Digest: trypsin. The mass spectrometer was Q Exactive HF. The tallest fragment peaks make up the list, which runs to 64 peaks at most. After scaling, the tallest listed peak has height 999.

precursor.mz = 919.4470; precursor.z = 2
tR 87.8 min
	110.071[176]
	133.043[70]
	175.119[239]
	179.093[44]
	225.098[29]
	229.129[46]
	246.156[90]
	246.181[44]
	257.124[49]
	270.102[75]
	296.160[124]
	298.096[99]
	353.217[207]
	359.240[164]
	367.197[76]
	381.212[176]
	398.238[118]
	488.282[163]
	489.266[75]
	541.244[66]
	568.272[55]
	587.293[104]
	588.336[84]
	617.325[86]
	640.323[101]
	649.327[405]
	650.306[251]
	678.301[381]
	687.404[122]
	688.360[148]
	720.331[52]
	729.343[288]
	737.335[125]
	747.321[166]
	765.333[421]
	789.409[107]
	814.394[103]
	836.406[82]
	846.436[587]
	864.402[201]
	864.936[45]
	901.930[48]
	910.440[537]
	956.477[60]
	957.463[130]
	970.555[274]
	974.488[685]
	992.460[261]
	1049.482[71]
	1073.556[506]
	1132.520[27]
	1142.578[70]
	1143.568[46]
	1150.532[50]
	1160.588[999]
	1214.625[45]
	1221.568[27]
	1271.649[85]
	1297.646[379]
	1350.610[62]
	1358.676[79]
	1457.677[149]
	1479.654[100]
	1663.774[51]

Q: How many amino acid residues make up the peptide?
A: 17 residues.

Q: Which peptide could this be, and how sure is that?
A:
1. (pyro)-QVGLC(cam)HSVQGTAEELAR	near certain, 99%

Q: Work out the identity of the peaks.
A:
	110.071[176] [immonium H]
	133.043[70] [immonium C(cam)]
	175.119[239] [y1]
	179.093[44] [unknown]
	225.098[29] [HS internal]
	229.129[46] [y2-NH3]
	246.156[90] [y2]
	246.181[44] [unknown]
	257.124[49] [unknown]
	270.102[75] [C(cam)H-CO internal]
	296.160[124] [unknown]
	298.096[99] [C(cam)H internal]
	353.217[207] [a4]
	359.240[164] [y3]
	367.197[76] [unknown]
	381.212[176] [b4]
	398.238[118] [unknown]
	488.282[163] [y4]
	489.266[75] [unknown]
	541.244[66] [b5]
	568.272[55] [unknown]
	587.293[104] [unknown]
	588.336[84] [unknown]
	617.325[86] [y5]
	640.323[101] [y12-H2O(2+)]
	649.327[405] [y12(2+)]
	650.306[251] [a6]
	678.301[381] [b6]
	687.404[122] [unknown]
	688.360[148] [y6]
	720.331[52] [y13-H2O(2+)]
	729.343[288] [y13(2+)]
	737.335[125] [a7]
	747.321[166] [b7-H2O]
	765.333[421] [b7]
	789.409[107] [y7]
	814.394[103] [y15(2+)]
	836.406[82] [a8]
	846.436[587] [y8]
	864.402[201] [b8]
	864.936[45] [unknown]
	901.930[48] [unknown]
	910.440[537] [precursor-H2O(2+)]
	956.477[60] [y9-H2O]
	957.463[130] [y9-NH3]
	970.555[274] [unknown]
	974.488[685] [y9]
	992.460[261] [b9]
	1049.482[71] [b10]
	1073.556[506] [y10]
	1132.520[27] [b11-H2O]
	1142.578[70] [y11-H2O]
	1143.568[46] [y11-NH3]
	1150.532[50] [b11]
	1160.588[999] [y11]
	1214.625[45] [unknown]
	1221.568[27] [b12]
	1271.649[85] [unknown]
	1297.646[379] [y12]
	1350.610[62] [b13]
	1358.676[79] [unknown]
	1457.677[149] [y13]
	1479.654[100] [b14]
	1663.774[51] [b16]